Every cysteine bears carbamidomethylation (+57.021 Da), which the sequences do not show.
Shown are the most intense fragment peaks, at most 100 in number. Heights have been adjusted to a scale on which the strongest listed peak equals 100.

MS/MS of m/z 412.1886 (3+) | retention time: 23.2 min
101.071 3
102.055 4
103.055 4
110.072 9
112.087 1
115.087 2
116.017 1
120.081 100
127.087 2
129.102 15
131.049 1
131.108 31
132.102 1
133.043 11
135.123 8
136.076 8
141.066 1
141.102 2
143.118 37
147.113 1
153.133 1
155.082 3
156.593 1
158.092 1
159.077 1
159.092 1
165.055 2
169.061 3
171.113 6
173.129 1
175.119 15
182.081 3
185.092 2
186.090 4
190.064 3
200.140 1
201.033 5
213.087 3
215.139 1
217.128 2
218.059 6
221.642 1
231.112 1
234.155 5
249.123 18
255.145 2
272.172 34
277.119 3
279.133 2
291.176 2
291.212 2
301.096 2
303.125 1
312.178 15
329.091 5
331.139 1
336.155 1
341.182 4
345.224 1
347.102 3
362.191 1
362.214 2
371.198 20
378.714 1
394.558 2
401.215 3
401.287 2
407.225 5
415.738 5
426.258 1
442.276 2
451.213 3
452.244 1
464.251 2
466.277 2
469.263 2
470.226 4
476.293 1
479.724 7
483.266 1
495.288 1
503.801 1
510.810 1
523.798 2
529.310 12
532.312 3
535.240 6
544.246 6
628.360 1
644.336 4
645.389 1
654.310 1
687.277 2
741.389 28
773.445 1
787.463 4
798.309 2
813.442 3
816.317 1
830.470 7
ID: FEGCPDKEPR (0.99)
PTMs: only the fixed ones; Chemical formula: C52H79N15O18S; Theoretical neutral mass: 1233.5448 Da; Precursor mass error: -0.7 ppm; Intensity explained: 54%; Bond coverage: 9 of 9; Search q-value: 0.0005; Precursor neutral mass: 1233.544 Da
Interpreted peaks:
ion	m/z
immonium E	102.06
immonium R-NH3	112.09
immonium F	120.08
immonium C(cam)	133.04
y1-NH3	158.09
y1	175.12
int. PD-CO	185.09
int. GC-CO	190.06
int. PD	213.09
int. GC	218.06
a2	249.12
y2-NH3	255.15
y2	272.17
b2	277.12
int. EGC-H2O	329.09
int. PDK	341.18
int. EGC	347.10
y6-H2O²⁺	362.19
y6²⁺	371.20
y3	401.22
y7²⁺	451.21
int. PDKE	470.23
y8²⁺	479.72
y4	529.31
y9-H2O²⁺	535.24
y9²⁺	544.25
y5	644.34
y6	741.39

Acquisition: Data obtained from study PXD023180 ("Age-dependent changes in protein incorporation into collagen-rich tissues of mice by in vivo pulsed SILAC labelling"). The biological source of the sample is Mus musculus. Sample conditions: treatment: pulsed SILAC heavy lysine diet. Proteolysis: trypsin. The technique used to fragment the peptides was HCD.